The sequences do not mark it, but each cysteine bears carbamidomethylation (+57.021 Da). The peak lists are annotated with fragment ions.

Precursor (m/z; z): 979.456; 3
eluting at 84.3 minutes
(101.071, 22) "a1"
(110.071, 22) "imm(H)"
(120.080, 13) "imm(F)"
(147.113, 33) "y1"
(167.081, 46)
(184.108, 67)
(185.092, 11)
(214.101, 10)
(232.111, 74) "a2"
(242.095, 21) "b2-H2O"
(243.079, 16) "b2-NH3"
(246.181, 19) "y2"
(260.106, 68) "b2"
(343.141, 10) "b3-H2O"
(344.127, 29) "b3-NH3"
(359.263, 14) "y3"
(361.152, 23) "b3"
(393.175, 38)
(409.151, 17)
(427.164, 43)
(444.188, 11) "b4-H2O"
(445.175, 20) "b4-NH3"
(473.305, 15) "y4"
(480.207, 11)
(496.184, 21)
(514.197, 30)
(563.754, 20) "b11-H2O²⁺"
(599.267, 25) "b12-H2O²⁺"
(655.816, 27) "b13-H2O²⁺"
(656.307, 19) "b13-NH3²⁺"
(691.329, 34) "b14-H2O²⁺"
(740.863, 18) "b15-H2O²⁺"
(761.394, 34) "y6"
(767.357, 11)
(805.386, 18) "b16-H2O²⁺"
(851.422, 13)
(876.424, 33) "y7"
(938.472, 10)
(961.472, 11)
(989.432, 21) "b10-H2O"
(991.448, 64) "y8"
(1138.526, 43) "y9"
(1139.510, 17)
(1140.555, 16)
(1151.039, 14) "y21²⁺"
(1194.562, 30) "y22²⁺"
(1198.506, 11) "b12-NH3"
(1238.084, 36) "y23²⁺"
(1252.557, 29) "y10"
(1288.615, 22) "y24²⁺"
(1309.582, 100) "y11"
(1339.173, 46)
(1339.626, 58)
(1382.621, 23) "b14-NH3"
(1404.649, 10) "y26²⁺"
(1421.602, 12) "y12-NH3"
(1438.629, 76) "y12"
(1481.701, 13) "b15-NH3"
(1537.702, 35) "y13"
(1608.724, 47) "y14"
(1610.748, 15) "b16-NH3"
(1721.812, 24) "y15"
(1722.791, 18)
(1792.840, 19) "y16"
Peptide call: QMTTSSSANVHALAVEGNFDDCQNLVK (high)
PTMs: only the fixed ones
Bonds covered: 21 of 26
Stretches of unproven order: S7-H11, C22-Q23

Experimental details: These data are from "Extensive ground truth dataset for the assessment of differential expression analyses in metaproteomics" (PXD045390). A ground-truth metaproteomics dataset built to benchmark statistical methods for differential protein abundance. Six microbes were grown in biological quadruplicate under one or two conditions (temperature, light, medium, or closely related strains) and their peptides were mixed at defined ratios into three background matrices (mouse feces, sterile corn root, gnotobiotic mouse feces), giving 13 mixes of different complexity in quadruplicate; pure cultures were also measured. Proteolytic enzyme: trypsin. How were the spectra acquired? On Orbitrap Exploris 480, using HCD.